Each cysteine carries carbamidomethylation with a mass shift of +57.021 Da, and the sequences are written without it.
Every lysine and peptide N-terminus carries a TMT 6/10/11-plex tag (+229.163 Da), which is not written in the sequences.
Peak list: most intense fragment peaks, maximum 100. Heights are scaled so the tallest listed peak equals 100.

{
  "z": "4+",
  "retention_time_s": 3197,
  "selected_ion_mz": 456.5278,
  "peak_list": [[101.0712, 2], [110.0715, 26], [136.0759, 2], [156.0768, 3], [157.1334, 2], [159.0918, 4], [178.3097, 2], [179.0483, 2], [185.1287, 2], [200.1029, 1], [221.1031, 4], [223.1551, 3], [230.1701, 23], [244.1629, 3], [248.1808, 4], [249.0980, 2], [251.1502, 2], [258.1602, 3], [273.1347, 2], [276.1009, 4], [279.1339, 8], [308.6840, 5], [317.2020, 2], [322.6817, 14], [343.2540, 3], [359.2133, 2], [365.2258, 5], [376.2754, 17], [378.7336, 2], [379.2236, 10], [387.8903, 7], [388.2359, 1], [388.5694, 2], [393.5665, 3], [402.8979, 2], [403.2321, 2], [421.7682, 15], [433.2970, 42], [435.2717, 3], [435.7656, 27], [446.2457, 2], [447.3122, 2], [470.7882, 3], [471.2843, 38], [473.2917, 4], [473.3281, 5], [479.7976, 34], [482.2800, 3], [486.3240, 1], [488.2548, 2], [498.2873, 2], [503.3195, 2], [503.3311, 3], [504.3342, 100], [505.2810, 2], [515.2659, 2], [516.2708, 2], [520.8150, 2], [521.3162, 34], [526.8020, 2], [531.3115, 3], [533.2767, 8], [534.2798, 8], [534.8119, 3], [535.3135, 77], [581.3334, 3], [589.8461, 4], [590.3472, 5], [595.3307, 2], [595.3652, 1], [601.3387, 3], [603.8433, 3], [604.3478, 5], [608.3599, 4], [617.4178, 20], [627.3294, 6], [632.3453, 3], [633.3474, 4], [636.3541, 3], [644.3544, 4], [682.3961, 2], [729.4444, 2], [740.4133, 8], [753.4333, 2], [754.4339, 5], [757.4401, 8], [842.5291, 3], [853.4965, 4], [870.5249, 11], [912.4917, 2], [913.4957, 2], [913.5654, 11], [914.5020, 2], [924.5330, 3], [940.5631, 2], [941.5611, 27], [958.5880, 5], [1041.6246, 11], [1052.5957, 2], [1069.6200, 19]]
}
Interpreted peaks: 376.28 y1 +K, 433.30 y2 +G, 504.33 y3 +A, 617.42 y4 +L, 258.16 b2²⁺ +RE, 644.35 b3 +E, 322.68 b3²⁺, 757.44 b4 +L, 379.22 b4²⁺, 870.52 b5 +L, 435.77 b5²⁺, 941.56 b6 +A, 471.28 b6²⁺, 1069.62 b7 +Q, 535.31 b7²⁺, 603.84 b8²⁺ +H, 402.90 b8³⁺, 486.32 y3-H2O, 498.29 b2-NH3, 627.33 b3-NH3, 740.41 b4-NH3, 853.50 b5-NH3, 924.53 b6-NH3, 1052.60 b7-NH3, 526.80 b7-NH3²⁺, 595.33 b8-NH3²⁺, 729.44 a4, 842.53 a5, 913.57 a6, 1041.62 a7, 157.13 internal-LA-CO, 185.13 internal-LA, 200.10 internal-AQ, 223.16 internal-HL-CO, 251.15 internal-HL, 101.07 Q immonium, 110.07 H immonium, 230.17 tag ion, 403.23 b8³⁺ iso1
Shortlist:
* REELLAQHLAGK, probability 0.99
Monoisotopic mass: 1822.0831 Da; Neutral mass: 1822.082 Da; Order taken from the database: R1-E2

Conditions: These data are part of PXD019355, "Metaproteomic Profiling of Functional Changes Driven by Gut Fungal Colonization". The sample under study is from Mus musculus. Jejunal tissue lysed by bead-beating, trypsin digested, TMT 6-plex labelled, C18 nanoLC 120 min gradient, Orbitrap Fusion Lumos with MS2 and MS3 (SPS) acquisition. Sample conditions: material: jejunal tissue. Protein digestion was performed with trypsin. Instrument and fragmentation method: Orbitrap Fusion Lumos, HCD.